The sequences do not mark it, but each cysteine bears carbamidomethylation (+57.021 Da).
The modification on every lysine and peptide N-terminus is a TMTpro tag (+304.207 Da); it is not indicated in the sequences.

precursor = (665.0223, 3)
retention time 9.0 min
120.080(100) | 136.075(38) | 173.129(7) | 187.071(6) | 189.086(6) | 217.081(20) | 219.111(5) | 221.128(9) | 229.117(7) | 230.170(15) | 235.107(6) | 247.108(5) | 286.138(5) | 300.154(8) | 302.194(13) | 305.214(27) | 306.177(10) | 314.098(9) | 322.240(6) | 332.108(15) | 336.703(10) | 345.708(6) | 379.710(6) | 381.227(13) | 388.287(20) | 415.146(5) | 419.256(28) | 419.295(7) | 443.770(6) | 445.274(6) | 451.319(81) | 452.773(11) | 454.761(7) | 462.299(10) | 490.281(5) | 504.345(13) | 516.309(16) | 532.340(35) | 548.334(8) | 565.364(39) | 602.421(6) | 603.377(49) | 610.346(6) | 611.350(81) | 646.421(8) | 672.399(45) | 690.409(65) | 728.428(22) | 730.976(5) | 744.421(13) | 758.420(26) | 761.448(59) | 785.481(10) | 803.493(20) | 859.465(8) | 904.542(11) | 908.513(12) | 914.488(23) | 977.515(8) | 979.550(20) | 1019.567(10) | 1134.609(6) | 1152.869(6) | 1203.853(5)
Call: NIASITDDTFCK [99%]
Mods: only the fixed ones
Elemental formula: C74[13C]14H143N17[15N]4O28S
Calculated monoisotopic mass: 1992.0483 Da
Share of listed intensity explained: 58%
Protein: Mimecan (OGN, P20774)
Position in protein: 245-256
Organism: Homo sapiens
Neutral mass: 1992.045 Da
Order not shown by the fragments: none
Peak labels:
mz,ion
120.08,imm. F
189.09,internal TD-CO
217.08,internal TD
305.21,cleaved tag
306.18,y2^2
314.10,internal TDD-H2O
332.11,internal TDD
379.71,y3^2
419.26,b1
451.32,y1
504.35,a2
532.34,b2
603.38,b3
611.35,y2
672.40,b4-H2O
690.41,b4
758.42,y3
785.48,b5-H2O
803.49,b5
859.47,y4
904.54,b6
1019.57,b7

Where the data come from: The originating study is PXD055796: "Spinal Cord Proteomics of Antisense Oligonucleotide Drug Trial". Taxon: Homo sapiens. Sample details: run type: fraction series; material: spinal cord tissue; extract: high-pH reversed-phase peptide fraction; fraction: 86. Proteins were subjected to digestion with trypsin. Fragmentation by HCD; spectra measured on Orbitrap Astral.